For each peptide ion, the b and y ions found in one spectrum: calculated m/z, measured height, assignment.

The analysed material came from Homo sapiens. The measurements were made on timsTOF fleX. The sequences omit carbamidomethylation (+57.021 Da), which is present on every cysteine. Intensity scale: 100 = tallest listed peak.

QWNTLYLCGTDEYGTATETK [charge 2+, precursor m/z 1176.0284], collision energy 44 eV
1644.70 45 [b13]
1545.67 12 [y14]
1432.59 67 [y13]
1272.56 38 [y12]
919.47 11 [b7]
870.42 67 [y8]
806.38 14 [b6]
650.34 74 [y6]
643.32 63 [b5]
549.29 100 [y5]
530.24 82 [b4]
377.20 48 [y3]

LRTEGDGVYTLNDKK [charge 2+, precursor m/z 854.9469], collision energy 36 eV
1434.69 38 [b13]
1319.66 38 [b12]
1209.61 14 [y11]
1092.53 25 [b10]
1037.56 6 [y9]
991.48 37 [b9]
980.54 35 [y8]
881.47 34 [y7]
828.42 85 [b8]
729.35 58 [b7]
718.41 29 [y6]
672.33 100 [b6]
617.36 53 [y5]
557.30 41 [b5]
504.28 48 [y4]
500.28 91 [b4]
390.23 37 [y3]
275.21 40 [y2]
270.19 49 [b2]

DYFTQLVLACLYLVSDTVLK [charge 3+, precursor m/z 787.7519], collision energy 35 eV
1494.82 25 [y13]
1381.74 32 [y12]
1324.66 49 [b11]
1310.70 49 [y11]
1211.58 27 [b10]
1150.67 41 [y10]
1123.61 7 [y19^2]
1051.55 33 [b9]
1042.08 38 [y18^2]
1037.59 19 [y9]
980.51 26 [b8]
874.52 66 [y8]
867.42 42 [b7]
797.45 36 [y14^2]
768.36 36 [b6]
761.44 100 [y7]
747.92 48 [y13^2]
691.37 22 [y12^2]
662.37 67 [y6]
655.85 59 [y11^2]
655.27 36 [b5]
575.84 48 [y10^2]
575.34 21 [y5]
527.21 72 [b4]
460.31 33 [y4]
426.17 45 [b3]
359.27 50 [y3]
260.20 44 [y2]

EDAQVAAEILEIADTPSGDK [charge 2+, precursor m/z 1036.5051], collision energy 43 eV
1529.77 40 [y15]
1458.73 33 [y14]
1387.70 37 [y13]
1353.69 11 [b13]
1282.65 19 [b12]
1258.65 33 [y12]
1169.57 8 [b11]
1145.57 58 [y11]
1040.53 47 [b10]
1032.48 35 [y10]
927.44 48 [b9]
903.44 56 [y9]
814.36 50 [b8]
790.36 58 [y8]
719.32 100 [y7]
685.32 65 [b7]
614.28 53 [b6]
604.29 64 [y6]
543.24 65 [b5]
503.25 68 [y5]
444.17 75 [b4]

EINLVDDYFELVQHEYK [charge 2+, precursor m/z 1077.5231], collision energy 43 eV
1192.60 63 [y9]
803.40 86 [y6]
704.34 81 [y5]
576.28 64 [y4]
470.26 96 [b4]
439.22 100 [y3]